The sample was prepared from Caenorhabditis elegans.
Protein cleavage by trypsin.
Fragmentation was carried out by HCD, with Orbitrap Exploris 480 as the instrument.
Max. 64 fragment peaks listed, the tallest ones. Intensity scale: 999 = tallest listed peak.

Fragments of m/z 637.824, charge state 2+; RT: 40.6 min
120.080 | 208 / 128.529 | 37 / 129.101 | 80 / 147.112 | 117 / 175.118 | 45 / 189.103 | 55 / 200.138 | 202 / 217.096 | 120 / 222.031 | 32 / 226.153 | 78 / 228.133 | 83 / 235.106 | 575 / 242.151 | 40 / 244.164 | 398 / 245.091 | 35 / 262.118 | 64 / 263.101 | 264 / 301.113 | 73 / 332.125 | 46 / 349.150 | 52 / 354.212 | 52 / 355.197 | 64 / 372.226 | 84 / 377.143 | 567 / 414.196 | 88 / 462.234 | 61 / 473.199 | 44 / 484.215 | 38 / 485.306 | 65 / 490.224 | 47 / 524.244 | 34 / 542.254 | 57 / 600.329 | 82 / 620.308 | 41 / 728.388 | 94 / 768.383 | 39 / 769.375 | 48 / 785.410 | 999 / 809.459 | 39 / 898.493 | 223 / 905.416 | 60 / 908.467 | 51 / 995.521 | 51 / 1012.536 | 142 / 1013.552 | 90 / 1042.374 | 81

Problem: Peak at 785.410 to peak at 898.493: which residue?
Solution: The separation is 113.083, consistent with leucine or isoleucine (L/I) at residue mass 113.084.

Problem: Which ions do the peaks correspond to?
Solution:
- y1, 147.11
- y2, 244.16
- y3, 372.23
- y4, 485.31
- y5, 600.33
- y6, 728.39
- y7, 785.41
- y8, 898.49
- y9, 1012.54
- b2, 263.10
- b3, 377.14
- b4, 490.22
- y1-H2O, 129.10
- y2-H2O, 226.15
- y3-H2O, 354.21
- y3-NH3, 355.20
- y7-NH3, 768.38
- b2-H2O, 245.09
- b4-NH3, 473.20
- a2, 235.11
- a3, 349.15
- a4, 462.23
- internal NI-CO, 200.14
- internal NI, 228.13
- internal IQ, 242.15
- internal FN, 262.12
- internal GQD, 301.11
- internal IGQD, 414.20
- imm(F), 120.08

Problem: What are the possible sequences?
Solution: N(+0.98)FNIGQDIQPK, 98%

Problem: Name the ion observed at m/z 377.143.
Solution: At m/z 377.143 the ion is b3, which denotes the first 3 residues (NFN), charge 1+.

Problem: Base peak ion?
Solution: At m/z 785.410: y7, corresponding to the last 7 residues (GQDIQPK), charge 1+.

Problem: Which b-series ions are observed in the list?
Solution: b2, b3 and b4.